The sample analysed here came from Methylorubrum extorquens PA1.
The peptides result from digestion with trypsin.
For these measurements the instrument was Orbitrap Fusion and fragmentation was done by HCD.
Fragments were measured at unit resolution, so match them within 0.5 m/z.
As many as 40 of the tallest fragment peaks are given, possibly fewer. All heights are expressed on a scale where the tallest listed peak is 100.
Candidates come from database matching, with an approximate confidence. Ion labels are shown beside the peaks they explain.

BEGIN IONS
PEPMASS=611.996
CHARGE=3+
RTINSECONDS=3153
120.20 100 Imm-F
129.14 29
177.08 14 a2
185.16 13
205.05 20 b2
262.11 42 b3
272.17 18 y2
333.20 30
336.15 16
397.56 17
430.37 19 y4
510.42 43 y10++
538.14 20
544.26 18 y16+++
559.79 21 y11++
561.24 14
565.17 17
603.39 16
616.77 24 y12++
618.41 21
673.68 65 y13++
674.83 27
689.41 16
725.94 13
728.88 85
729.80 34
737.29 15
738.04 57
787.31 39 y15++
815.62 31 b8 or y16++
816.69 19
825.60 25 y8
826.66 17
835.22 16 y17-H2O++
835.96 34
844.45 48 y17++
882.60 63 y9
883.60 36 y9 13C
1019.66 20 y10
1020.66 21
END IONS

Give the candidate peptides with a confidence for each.
FGGVQLNVHGPGQIGTPR
Estimated confidence: almost certain
Lower-ranked matches: nothing close

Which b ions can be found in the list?
b2 and b3.

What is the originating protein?
VOC family virulence protein (BK022_05110, A0A1S1P3E5), residues 61 to 78 (other genes whose proteins hold it: 1).